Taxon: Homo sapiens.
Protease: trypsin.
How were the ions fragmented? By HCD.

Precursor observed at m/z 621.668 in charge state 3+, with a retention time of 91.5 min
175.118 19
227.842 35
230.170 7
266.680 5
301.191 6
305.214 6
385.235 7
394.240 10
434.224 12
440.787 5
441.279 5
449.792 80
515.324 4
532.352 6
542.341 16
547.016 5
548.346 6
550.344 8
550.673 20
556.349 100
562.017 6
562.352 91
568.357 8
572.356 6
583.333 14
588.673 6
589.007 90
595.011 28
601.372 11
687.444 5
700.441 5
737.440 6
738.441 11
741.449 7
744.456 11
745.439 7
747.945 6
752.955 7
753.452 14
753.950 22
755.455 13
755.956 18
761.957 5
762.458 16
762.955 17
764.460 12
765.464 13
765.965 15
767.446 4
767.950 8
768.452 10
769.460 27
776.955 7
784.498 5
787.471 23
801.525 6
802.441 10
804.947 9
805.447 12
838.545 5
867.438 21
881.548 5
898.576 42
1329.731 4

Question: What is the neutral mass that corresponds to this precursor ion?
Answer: Mass (neutral) 1861.982 Da, computed as (m/z − 1.00728) × 3.

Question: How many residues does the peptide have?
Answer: A total of 10 residues.

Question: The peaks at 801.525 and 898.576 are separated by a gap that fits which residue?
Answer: The spacing of 97.051 matches proline (P), whose residue mass is 97.053.

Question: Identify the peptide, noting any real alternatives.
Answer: [TMTpro]-ARS[Phospho]VS[Phospho]PPPK[TMTpro]R, 99%

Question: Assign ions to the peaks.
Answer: [(175.118, "y1"), (266.680, "b2++"), (301.191, "b3-H3PO4++"), (305.214, "whole tag"), (434.224, "b5-H3PO4++"), (441.279, "y5-NH3++"), (449.792, "y5++"), (515.324, "b2-NH3"), (532.352, "b2"), (589.007, "parent-H3PO4+++"), (601.372, "b3-H3PO4"), (687.444, "y3-NH3"), (700.441, "b4-H3PO4"), (784.498, "y4-NH3"), (801.525, "y4"), (867.438, "b5-H3PO4"), (881.548, "y5-NH3"), (898.576, "y5")]